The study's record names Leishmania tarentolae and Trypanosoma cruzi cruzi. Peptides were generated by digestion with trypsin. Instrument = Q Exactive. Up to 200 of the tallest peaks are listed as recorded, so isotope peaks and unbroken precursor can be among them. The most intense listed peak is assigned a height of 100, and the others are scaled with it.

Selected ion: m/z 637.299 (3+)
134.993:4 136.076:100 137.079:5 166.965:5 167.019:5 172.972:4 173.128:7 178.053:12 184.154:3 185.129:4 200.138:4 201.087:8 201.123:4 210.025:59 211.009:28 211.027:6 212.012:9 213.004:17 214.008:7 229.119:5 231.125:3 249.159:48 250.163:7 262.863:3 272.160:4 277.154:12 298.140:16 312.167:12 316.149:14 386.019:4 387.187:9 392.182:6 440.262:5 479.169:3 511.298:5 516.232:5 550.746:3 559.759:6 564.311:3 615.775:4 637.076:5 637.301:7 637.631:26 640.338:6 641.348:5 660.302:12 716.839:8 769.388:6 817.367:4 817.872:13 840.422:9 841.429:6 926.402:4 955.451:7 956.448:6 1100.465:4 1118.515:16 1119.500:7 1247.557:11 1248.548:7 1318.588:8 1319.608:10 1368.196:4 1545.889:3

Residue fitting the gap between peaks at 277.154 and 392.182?
Here the gap is 115.028, a match for aspartate (D) with its residue mass of 115.027.

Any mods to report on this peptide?
No, none to report.

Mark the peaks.
ion	m/z
y3 +HGV	312.167
y4 +K	440.262
y5 +A	511.298
y6 +E	640.338
y7 +E	769.388
y8 +A	840.422
y10 +YD	1118.515
y10 2+	559.759
y11 +E	1247.557
y12 +A	1318.588
y15 2+ +DSL	817.367
b2 +YL	277.154
b3 +D	392.182
b8	955.451
y10-H2O 2+	550.746
y11-NH3 2+	615.775
a2	249.159
precursor 3+	637.301
internal-SL-CO	173.128
internal-LA	185.129
internal-AK	200.138
internal-AE	201.087
internal-SL	201.123
internal-LD	229.119
internal-SLA	272.160
internal-LDS-H2O	298.140
internal-LDS	316.149
internal-DSLA	387.187
imm(Y)	136.076
imm(Y) 13C	137.079
a2 13C	250.163
y6 13C	641.348
y8 13C	841.429
b8 13C	956.448

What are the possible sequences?
1. YLDSLAEYDAEEAKHGV (prob. 0.99)